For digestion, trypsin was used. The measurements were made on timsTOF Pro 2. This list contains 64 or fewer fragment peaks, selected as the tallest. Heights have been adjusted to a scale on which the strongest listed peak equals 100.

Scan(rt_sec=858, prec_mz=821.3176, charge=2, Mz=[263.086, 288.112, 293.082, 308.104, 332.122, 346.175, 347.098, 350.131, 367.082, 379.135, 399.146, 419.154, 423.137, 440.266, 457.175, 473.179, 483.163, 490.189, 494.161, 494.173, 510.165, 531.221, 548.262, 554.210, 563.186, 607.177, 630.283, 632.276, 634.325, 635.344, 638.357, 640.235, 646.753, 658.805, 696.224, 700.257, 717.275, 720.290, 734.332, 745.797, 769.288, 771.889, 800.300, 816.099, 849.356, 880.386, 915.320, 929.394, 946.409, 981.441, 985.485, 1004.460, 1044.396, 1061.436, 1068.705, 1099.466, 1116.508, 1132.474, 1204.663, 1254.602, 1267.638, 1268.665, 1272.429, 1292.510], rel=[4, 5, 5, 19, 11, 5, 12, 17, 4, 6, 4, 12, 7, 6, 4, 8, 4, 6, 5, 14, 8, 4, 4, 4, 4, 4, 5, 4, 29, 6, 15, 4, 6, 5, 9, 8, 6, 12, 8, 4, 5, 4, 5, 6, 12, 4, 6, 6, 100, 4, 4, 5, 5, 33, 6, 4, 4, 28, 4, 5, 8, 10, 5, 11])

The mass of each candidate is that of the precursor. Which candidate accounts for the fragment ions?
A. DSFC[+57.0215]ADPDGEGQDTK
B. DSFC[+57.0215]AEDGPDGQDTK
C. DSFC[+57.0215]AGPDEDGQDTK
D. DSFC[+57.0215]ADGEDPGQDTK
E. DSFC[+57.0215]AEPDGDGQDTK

Best fit: A
Matched b and y ions by option: 13 for A, 9 for B, 9 for C, 11 for D and 9 for E.

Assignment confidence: 0.99
Peak assignments: [(308.104, "int FC[+57.0215]"), (332.122, "b3-H2O"), (347.098, "int C[+57.0215]AD"), (350.131, "b3"), (494.173, "int FC[+57.0215]AD"), (510.165, "b4"), (531.221, "y10^2"), (548.262, "y5"), (563.186, "b5-H2O"), (646.753, "y12^2"), (696.224, "b6"), (720.290, "y13^2"), (734.332, "y7"), (849.356, "y8"), (946.409, "y9"), (1061.436, "y10"), (1132.474, "y11"), (1292.510, "y12")]